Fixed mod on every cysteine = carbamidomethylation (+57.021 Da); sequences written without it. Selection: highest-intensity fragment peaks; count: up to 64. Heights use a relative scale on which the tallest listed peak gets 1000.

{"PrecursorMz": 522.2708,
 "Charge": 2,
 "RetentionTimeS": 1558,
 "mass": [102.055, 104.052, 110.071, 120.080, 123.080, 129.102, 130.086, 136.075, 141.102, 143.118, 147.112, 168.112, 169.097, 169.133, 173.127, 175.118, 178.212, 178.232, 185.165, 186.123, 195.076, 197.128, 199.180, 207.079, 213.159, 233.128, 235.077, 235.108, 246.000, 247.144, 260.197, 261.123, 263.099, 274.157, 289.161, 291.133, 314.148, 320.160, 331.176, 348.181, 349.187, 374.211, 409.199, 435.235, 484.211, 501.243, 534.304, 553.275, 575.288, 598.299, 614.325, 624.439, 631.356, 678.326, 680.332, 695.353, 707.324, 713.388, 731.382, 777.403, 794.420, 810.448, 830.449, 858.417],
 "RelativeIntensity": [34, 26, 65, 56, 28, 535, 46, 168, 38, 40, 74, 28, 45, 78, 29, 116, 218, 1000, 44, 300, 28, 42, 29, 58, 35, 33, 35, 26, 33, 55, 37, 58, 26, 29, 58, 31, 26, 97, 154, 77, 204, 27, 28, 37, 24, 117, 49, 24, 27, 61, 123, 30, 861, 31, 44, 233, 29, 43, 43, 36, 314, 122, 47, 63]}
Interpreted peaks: 175.118 (y1), 435.235 (y3), 598.299 (y4), 695.353 (y5), 348.181 (y5 2+), 858.417 (y6), 186.123 (b2), 349.187 (b3), 534.304 (y4-CH4SO), 631.356 (y5-CH4SO), 678.326 (y5-NH3), 794.420 (y6-CH4SO), 168.112 (b2-H2O), 169.097 (b2-NH3), 331.176 (b3-H2O), 104.052 (imm. M), 136.075 (imm. Y)
Best candidate: GKYPYIM(+15.99)R [0.99]
Mods: oxidation on M7; Molecular formula: C48H74N12O12S; Calculated mass: 1042.5270 Da; Error: +0.1 ppm; Backbone bonds with an ion: 5 of 7; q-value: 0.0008

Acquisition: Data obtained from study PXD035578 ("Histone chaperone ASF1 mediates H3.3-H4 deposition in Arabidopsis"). Sample: Arabidopsis thaliana. Experimental condition: strain: Col-0; method: IP-MS, 140 min gradient, Orbitrap. The protease used was trypsin. Fragmentation was done with HCD.